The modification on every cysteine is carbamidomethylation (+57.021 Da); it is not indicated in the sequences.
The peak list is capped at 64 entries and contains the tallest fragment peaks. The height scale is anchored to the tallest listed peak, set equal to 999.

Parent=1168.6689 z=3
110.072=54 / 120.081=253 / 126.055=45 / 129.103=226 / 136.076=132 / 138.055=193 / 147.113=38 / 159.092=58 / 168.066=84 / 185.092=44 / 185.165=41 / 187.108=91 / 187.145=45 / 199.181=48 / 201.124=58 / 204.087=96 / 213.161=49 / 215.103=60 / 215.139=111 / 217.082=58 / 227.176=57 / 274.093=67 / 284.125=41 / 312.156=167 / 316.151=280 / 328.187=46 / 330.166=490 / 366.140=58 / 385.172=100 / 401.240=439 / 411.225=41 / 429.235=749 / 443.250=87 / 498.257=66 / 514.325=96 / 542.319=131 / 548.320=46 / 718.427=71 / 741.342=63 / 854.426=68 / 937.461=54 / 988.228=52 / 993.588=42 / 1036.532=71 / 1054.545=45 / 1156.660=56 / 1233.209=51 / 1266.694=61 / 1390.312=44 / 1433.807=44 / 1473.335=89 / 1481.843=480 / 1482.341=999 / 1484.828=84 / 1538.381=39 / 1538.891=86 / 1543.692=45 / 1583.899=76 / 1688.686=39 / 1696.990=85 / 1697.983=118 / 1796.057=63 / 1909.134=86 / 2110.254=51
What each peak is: 147.113 = y1 +K, 548.320 = y4 +WKS, 718.427 = y6 +GL, 993.588 = y8 +FK, 1156.660 = y9 +Y, 1484.828 = y12 +NTI, 1583.899 = y13 +V, 1696.990 = y14 +L, 1796.057 = y15 +V, 1909.134 = y16 +L, 1233.209 = y21^2, 1481.843 = y26^2, 1538.381 = y27^2 +I, 215.139 = b2 +IT, 330.166 = b3 +D, 429.235 = b4 +V, 542.319 = b5 +I, 129.103 = y1-18, 1473.335 = y26-17^2, 312.156 = b3-18, 411.225 = b4-18, 187.145 = a2, 401.240 = a4, 514.325 = a5, 185.092 = internal-PS, 185.165 = internal-VI-28, 187.108 = internal-DV-28, 201.124 = internal-TV, 213.161 = internal-VI, 215.103 = internal-DV, 217.082 = internal-TD, 316.151 = internal-TDV, 328.187 = internal-DVI, 385.172 = internal-PSEA, 443.250 = internal-ELTV, 498.257 = internal-PSEAI, 120.081 = immonium F, 136.076 = immonium Y, 159.092 = immonium W, 1482.341 = y26^2+i, 1538.891 = y27^2+i, 1697.983 = y14+i
Peptide matches:
#1 ITDVIPSEAINELTVLVLVNTIYFKGLWKSK - 99%
Molecular formula: C165H267N37O46
Precursor mass error: +4.5 ppm
Matched intensity: 82%
Cleavages seen: 15 of 30
From protein: Antithrombin-III (SERPINC1, P01008)
Location: 230-260

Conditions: The specimen is from Homo sapiens. Conditions of this sample: material: blood plasma; clinical group: obesity; extract: undepleted plasma digest. Digestion of the proteins employed trypsin. Method used for fragmentation: HCD.